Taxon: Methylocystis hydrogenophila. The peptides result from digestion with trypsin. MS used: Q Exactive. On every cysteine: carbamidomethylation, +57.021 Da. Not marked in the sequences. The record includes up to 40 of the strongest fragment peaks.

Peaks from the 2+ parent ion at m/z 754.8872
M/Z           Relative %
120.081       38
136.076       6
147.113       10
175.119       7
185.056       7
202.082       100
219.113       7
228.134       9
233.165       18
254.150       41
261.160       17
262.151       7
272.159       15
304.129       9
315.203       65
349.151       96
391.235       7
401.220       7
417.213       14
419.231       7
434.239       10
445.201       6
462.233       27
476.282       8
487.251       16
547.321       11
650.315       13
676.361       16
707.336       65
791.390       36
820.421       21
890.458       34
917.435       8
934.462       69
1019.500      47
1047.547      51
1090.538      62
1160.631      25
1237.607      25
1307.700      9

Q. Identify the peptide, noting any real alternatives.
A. {"SNFLINIGYGDPAK": "99%"}

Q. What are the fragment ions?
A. 147.113 = y1 | 315.203 = y3 | 487.251 = y5 | 650.315 = y6 | 707.336 = y7 | 820.421 = y8 | 934.462 = y9 | 1047.547 = y10 | 1160.631 = y11 | 1307.700 = y12 | 202.082 = b2 | 349.151 = b3 | 462.233 = b4 | 917.435 = y9-NH3 | 185.056 = b2-NH3 | 434.239 = a4 | 228.134 = int. IN | 233.165 = int. FL-CO | 261.160 = int. FL | 120.081 = immonium F | 136.076 = immonium Y

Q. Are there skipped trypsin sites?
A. No.

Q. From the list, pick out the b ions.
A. b2, b3 and b4.

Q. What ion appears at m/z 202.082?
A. m/z 202.082 is due to b2, that is, the first 2 residues (SN), charge 1+.